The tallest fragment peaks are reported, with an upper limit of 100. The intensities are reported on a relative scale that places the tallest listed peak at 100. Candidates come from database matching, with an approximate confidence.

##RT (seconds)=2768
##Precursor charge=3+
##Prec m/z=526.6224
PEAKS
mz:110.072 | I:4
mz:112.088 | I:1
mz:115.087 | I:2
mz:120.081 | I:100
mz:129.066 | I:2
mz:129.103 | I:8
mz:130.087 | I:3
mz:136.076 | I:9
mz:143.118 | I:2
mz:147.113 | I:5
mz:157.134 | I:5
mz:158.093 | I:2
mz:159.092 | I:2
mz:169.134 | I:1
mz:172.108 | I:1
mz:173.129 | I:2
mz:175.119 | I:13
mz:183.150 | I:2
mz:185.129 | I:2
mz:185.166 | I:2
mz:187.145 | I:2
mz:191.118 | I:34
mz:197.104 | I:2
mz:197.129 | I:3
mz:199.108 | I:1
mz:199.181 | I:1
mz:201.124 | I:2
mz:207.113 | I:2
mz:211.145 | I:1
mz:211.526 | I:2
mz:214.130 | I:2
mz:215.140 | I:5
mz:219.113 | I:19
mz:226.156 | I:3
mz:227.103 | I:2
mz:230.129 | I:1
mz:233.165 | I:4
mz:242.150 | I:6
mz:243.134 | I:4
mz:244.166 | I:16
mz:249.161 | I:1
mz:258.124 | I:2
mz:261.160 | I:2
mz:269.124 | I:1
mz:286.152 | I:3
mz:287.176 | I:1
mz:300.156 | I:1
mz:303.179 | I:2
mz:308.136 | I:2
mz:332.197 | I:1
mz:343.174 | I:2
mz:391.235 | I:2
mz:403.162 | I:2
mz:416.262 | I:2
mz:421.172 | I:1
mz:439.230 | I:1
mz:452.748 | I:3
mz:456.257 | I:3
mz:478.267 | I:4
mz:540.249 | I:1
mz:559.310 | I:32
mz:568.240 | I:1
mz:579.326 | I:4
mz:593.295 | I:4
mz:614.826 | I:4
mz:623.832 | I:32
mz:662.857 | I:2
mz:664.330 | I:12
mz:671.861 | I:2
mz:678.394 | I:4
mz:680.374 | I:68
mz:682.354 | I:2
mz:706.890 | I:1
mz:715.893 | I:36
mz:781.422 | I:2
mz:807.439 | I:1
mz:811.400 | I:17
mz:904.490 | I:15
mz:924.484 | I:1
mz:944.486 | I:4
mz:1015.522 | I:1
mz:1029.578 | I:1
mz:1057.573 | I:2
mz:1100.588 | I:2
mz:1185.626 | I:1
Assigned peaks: 120.081 -> imm(F), 680.374 -> y11^2+, 715.893 -> y12^2+, 191.118 -> a2, 559.310 -> y9^2+, 623.832 -> y10^2+, 219.113 -> b2, 904.490 -> y7, 175.119 -> y1, 136.076 -> imm(Y), 242.150 -> int IQ, 215.140 -> int LE-CO, 157.134 -> int AL-CO, 678.394 -> y5, 614.826 -> y10-H2O^2+, 243.134 -> int LE, 579.326 -> y4, 456.257 -> int LEGR, 452.748 -> y7^2+, 286.152 -> y2-NH3, 303.179 -> y2, 185.129 -> int AL, 416.262 -> y3, 227.103 -> int PE, 214.130 -> int GR, 158.093 -> y1-NH3, 1100.588 -> y9-NH3, 343.174 -> int EGR, 671.861 -> y11-NH3^2+, 199.108 -> int PE-CO, 112.088 -> imm(R-NH3), 332.197 -> b3, 300.156 -> int LEG, 807.439 -> y6, 706.890 -> y12-H2O^2+
Top candidate: FALEGRPEVYIQR
Match confidence: 0.99
Competing matches: none found
Mods: none
Molecular formula: C72H112N20O20
Explained intensity: 75%
Bond coverage: 11 of 12
Residues the ladder does not order: G5-R6

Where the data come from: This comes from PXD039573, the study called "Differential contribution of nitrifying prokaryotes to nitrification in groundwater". The sample: material: groundwater filter biomass (0.2 µm); setting: karstic carbonate rock aquifer groundwater; extract: phenol-chloroform protein extract, in-gel tryptic digest. Digestion protease: trypsin. Mass spectrometer: Q Exactive HF. Fragmentation method: HCD.